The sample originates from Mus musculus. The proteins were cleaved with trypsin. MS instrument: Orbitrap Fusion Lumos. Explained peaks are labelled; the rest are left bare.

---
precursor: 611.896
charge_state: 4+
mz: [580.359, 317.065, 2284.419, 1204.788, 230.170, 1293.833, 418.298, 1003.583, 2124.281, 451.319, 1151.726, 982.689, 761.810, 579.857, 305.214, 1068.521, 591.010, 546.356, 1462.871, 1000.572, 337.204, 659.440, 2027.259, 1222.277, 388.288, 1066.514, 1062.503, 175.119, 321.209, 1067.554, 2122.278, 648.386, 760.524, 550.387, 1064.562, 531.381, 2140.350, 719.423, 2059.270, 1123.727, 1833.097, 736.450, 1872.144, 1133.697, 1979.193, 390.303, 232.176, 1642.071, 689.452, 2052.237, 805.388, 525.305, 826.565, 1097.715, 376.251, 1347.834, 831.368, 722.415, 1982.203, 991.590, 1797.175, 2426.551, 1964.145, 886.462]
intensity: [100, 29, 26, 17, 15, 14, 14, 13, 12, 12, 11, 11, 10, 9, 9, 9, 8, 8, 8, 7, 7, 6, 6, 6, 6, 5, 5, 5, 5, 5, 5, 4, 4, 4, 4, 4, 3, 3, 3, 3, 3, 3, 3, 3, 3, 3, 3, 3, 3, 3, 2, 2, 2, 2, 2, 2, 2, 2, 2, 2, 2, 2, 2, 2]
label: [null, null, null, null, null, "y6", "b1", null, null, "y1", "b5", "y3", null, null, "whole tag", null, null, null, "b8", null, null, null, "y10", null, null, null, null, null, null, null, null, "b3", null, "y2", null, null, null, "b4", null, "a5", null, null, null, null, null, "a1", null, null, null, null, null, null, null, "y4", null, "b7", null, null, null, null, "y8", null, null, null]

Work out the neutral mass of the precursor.
The neutral mass is 2443.555 Da, from (m/z − 1.00728) × 4.

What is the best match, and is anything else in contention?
{"[+304.2071]-LTEAK[+304.2071]PVDK[+304.2071]VK[+304.2071]": "99%"}

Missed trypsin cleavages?
n = 1; after K9.

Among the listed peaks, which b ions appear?
b1, b3, b4, b5, b7 and b8.

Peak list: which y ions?
y1, y2, y3, y4, y6, y8 and y10.

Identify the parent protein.
Large ribosomal subunit protein bL12m (Mrpl12, Q9DB15), residues 137 to 147.